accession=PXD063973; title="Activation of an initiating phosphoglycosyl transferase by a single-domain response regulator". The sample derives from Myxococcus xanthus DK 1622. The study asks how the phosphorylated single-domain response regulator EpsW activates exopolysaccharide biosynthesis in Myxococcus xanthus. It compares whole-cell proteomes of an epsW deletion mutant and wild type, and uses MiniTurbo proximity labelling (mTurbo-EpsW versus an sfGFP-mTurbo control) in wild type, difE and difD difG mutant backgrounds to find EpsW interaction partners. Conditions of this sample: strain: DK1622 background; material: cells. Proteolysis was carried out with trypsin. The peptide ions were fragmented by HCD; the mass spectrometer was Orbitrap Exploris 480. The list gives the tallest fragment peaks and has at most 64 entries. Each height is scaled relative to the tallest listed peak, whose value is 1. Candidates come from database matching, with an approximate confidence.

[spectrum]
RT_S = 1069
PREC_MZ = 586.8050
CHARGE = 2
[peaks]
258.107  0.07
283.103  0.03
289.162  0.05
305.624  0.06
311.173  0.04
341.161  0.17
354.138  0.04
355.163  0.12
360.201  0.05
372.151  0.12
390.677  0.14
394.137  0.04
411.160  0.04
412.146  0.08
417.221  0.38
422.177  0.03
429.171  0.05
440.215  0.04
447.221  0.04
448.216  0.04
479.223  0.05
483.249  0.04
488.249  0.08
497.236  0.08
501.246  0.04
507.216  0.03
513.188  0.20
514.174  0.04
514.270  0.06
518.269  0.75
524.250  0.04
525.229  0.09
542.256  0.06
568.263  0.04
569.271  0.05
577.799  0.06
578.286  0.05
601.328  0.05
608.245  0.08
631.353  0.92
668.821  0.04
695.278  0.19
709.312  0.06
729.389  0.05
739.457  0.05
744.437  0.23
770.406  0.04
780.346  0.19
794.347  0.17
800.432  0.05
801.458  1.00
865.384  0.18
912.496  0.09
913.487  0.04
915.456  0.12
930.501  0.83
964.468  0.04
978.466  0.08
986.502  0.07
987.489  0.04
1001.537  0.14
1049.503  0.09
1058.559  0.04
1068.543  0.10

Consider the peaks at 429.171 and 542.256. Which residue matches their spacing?
The gap equals 113.085 and corresponds to leucine or isoleucine (L/I), which has a residue mass of 113.084.

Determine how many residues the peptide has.
Peptide length = 12 residues.

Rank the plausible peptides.
NGAEGLLTGANR [secure]

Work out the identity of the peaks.
289.162 y2, 360.201 y3, 417.221 y4, 518.269 y5, 631.353 y6, 744.437 y7, 801.458 y8, 930.501 y9, 1001.537 y10, 1058.559 y11, 372.151 b4, 429.171 b5, 542.256 b6, 501.246 y5-NH3, 912.496 y9-H2O, 354.138 b4-H2O, 411.160 b5-H2O, 412.146 b5-NH3, 524.250 b6-H2O, 525.229 b6-NH3, 577.799 prec-H2O^2+, 578.286 prec-NH3^2+, 258.107 int. GAE
Apparently also in the isolation window: HGASC[Carbamidomethyl]PVAIAVSC[Carbamidomethyl]SADR/3 at m/z 586.61, with 448.216 y4, 513.188 b5, 608.245 y5, 695.278 y6, 709.312 b7, 780.346 b8, 794.347 y7, 865.384 y8, 964.468 b10, 978.466 y9, 1049.503 y10